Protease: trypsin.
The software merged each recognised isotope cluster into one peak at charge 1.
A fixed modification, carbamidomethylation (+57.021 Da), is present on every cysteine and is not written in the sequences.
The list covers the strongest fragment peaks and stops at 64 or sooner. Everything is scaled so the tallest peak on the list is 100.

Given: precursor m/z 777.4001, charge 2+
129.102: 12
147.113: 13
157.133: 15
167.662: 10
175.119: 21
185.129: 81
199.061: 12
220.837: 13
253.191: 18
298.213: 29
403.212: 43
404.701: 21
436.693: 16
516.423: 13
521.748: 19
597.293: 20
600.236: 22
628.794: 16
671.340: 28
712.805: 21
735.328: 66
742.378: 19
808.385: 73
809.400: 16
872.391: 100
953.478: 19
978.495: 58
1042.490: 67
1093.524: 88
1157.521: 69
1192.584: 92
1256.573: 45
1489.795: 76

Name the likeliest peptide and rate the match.
LAIVDGLHGM[Oxidation]QPMR - near certain

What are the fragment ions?
157.133 a2, 175.119 y1, 185.129 b2, 298.213 b3, 403.212 y3, 436.693 y7²⁺, 521.748 y9²⁺, 628.794 y11²⁺, 735.328 y6, 808.385 y7-CH4SO, 872.391 y7, 978.495 y9-CH4SO, 1042.490 y9, 1093.524 y10-CH4SO, 1157.521 y10, 1192.584 y11-CH4SO, 1256.573 y11

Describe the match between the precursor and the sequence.
Theoretical m/z = 777.4000, thus error = +0.2 ppm.

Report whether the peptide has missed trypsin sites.
No, none.